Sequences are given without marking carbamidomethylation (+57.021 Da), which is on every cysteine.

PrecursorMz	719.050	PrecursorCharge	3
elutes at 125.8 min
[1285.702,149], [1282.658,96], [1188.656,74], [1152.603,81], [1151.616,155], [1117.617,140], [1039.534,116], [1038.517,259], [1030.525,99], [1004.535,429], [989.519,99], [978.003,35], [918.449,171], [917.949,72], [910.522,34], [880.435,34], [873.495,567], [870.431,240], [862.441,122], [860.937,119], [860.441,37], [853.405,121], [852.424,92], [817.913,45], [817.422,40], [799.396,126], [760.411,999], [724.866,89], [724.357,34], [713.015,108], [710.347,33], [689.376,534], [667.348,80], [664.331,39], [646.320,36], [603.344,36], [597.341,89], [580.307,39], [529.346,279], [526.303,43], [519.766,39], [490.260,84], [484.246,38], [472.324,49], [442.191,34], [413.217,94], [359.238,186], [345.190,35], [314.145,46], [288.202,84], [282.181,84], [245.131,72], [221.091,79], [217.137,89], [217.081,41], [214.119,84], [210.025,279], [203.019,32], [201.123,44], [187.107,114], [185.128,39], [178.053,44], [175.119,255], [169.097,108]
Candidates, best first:
- VNAGALASDAPALMIACGLALR: confident
PTMs: only the fixed ones; Monoisotopic mass: 2154.1289 Da; Backbone bonds with an ion: 17 of 21; Protein match: Type IV pilus inner membrane component PilM (pilM, G3XD28); Measured neutral mass: 2154.128 Da; Order not shown by the fragments: V1-N2, A3-A5, S8-D9
Identified fragments:
mz,ion
169.097,internal AP
175.119,y1
185.128,internal AL
214.119,b2
217.137,internal LM-CO
245.131,internal LM
282.181,internal PAL
288.202,y2
314.145,internal NAGA
345.190,y6++
359.238,y3
413.217,b5
472.324,y4
526.303,b6
529.346,y5
580.307,b7-NH3
597.341,b7
667.348,b8-NH3
689.376,y6
760.411,y7
799.396,b9
852.424,b10-H2O
853.405,b10-NH3
870.431,b10
873.495,y8
1004.535,y9
1038.517,b12
1117.617,y10
1151.616,b13
1188.656,y11
1282.658,b14
1285.702,y12

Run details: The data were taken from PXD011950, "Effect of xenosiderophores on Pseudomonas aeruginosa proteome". The sample was sourced from Pseudomonas aeruginosa PAO1. Sample conditions: strain: PAO1; material: cell lysate; medium: iron-starvation medium. Digestion protease: trypsin. The instrument in this experiment was Q Exactive.